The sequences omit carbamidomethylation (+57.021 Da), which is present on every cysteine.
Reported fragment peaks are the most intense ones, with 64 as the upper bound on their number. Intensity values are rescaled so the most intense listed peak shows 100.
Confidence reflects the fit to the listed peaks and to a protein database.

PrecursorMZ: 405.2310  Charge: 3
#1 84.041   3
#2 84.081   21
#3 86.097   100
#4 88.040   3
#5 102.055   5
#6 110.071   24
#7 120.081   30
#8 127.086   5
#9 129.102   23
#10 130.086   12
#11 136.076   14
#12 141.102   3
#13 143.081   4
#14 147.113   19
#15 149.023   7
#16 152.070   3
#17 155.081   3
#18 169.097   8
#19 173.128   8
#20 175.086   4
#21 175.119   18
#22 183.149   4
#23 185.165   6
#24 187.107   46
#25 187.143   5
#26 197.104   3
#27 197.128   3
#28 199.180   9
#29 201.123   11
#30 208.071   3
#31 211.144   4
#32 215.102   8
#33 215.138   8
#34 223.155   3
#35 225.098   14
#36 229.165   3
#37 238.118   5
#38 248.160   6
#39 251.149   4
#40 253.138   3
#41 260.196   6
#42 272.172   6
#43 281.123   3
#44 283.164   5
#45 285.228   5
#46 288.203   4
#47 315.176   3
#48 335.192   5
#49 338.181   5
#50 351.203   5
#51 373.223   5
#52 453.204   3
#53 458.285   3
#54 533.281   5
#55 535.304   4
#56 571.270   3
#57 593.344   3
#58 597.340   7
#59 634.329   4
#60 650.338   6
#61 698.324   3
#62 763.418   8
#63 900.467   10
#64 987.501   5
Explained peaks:
- y(1), 147.113
- y(2), 248.160
- y(3), 335.192
- y(5), 535.304
- y(6), 650.338
- y(7), 763.418
- y(8), 900.467
- y(9), 987.501
- y(1)-H2O, 129.102
- y(1)-NH3, 130.086
- a(2), 199.180
- ISH internal, 338.181
- imm. K-NH3, 84.081
- imm. L/I, 86.097
- imm. D, 88.040
- imm. H, 110.071
Assignment: LISHLDSLSTK (0.99)
Formula: C53H92N14O18
Backbone bonds with an ion: 8 of 10
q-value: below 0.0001

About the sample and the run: Material from Schistosoma mansoni was analysed. Sample details: material: male posterior third (back end); time: adult, 45 days after mouse infection; sex: male. For digestion, trypsin was used.